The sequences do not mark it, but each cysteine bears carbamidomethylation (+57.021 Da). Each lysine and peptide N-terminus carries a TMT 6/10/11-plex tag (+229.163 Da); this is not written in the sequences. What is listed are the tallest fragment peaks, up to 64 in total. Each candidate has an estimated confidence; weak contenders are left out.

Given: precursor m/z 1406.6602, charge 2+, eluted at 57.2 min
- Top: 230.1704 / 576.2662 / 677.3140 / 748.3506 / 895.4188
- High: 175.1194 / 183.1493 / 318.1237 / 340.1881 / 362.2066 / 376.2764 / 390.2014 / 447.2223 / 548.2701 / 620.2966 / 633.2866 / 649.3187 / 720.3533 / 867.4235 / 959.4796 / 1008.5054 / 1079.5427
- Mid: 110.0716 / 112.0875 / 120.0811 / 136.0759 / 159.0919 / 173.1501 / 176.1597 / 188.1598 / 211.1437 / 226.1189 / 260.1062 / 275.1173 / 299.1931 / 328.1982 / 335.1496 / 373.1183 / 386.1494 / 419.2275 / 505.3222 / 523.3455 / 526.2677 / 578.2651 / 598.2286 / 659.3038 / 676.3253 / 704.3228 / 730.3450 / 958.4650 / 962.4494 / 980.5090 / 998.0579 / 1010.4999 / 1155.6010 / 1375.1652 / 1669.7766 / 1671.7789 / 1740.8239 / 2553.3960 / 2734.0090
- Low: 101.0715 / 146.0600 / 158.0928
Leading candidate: CGETAFIAPQCEM(+15.99)IPIEWVCR
Confidence in the match: 99%
Monoisotopic mass: 2811.3055 Da | Cleavages seen: 12 of 20 | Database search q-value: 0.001 | Species: Mus musculus | Measured neutral mass: 2811.306 Da | Order not fixed by the main ion series: P9-I14, P15-E17, W18-V19
Ions assigned: 101.0715 -> immonium Q, 112.0875 -> immonium R-NH3, 120.0811 -> immonium F, 158.0928 -> y1-NH3, 159.0919 -> immonium W, 175.1194 -> y1, 183.1493 -> int IP-CO, 211.1437 -> int IP, 226.1189 -> int PQ, 230.1704 -> whole tag, 260.1062 -> int VC, 318.1237 -> y2-NH3, 335.1496 -> y2, 340.1881 -> int PIE, 362.2066 -> a1, 386.1494 -> int PQC, 390.2014 -> b1, 419.2275 -> a2, 447.2223 -> b2, 526.2677 -> int PIEW, 548.2701 -> a3, 576.2662 -> b3, 620.2966 -> y4, 649.3187 -> a4, 659.3038 -> b4-H2O, 677.3140 -> b4, 720.3533 -> a5, 730.3450 -> b5-H2O, 748.3506 -> b5, 867.4235 -> a6, 895.4188 -> b6, 959.4796 -> y7, 980.5090 -> a7, 1008.5054 -> b7, 1079.5427 -> b8, 1155.6010 -> y9-CH4SO, 1669.7766 -> y13-CH4SO, 1740.8239 -> y14-CH4SO

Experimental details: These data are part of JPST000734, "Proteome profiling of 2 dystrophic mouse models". The sample was obtained from Mus musculus. Recorded for this sample: strain: C57BL/6 background; material: tibialis anterior muscle; health: mixed: healthy and Duchenne muscular dystrophy models; time: 16 weeks of age; multiplexed genotypes: wild type, mdx, mdx52 (3 mice each); fraction: IEF fraction 31. Enzymatic digestion was performed using trypsin. Run on Q Exactive, fragmented with HCD.